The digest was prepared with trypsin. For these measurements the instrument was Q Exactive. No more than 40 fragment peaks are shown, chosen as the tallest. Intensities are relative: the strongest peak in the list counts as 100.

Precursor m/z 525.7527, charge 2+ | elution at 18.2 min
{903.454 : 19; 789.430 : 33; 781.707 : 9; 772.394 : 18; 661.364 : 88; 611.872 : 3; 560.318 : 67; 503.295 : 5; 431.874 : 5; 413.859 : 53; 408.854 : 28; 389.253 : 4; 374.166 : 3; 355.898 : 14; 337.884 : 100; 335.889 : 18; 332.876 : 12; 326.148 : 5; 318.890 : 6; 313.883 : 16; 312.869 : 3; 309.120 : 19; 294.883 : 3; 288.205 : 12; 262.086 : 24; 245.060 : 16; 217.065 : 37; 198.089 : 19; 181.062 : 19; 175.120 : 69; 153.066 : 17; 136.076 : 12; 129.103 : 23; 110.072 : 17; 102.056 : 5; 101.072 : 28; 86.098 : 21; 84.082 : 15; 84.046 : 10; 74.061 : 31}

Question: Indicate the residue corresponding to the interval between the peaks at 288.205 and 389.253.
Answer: The gap amounts to 101.048; the matching residue is threonine (T) at residue mass 101.048.

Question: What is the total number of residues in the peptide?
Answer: Residues: 9.

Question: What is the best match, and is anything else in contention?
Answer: M[Oxidation]NQTGNTIR - very strong, 99%

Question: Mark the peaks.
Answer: T immonium 74.061, Q-NH3 immonium 84.046, L/I immonium 86.098, Q immonium 101.072, y1 175.120, b2-CH4SO 198.089, b2-NH3 245.060, b2 262.086, y2 288.205, b3-CH4SO 326.148, TGNT internal 374.166, y3 389.253, y4 503.295, y5 560.318, y6 661.364, y7-NH3 772.394, y7 789.430

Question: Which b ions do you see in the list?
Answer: b2.